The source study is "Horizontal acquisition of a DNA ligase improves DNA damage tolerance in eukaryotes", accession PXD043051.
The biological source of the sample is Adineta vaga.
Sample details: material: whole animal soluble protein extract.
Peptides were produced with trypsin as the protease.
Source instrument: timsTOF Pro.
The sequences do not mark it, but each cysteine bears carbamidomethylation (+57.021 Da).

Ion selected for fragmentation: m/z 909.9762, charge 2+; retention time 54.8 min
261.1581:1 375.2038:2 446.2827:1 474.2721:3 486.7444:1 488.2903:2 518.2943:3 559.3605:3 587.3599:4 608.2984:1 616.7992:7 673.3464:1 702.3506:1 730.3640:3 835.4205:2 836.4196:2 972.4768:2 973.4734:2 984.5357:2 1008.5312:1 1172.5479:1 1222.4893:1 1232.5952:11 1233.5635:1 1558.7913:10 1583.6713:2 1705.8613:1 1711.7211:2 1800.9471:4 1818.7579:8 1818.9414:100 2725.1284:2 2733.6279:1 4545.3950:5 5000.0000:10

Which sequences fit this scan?
1. IFVGGLPYHTTDETLR (99%)

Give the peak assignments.
- 518.2943: y4
- 835.4205: y7
- 972.4768: y8
- 486.7444: y8++
- 1232.5952: y10
- 616.7992: y10++
- 673.3464: y11++
- 730.3640: y13++
- 1558.7913: y14
- 1705.8613: y15
- 261.1581: b2
- 474.2721: b5
- 587.3599: b6
- 984.5357: b9
- 559.3605: a6
- 1818.9414: parent
- 836.4196: y7 M+1
- 973.4734: y8 M+1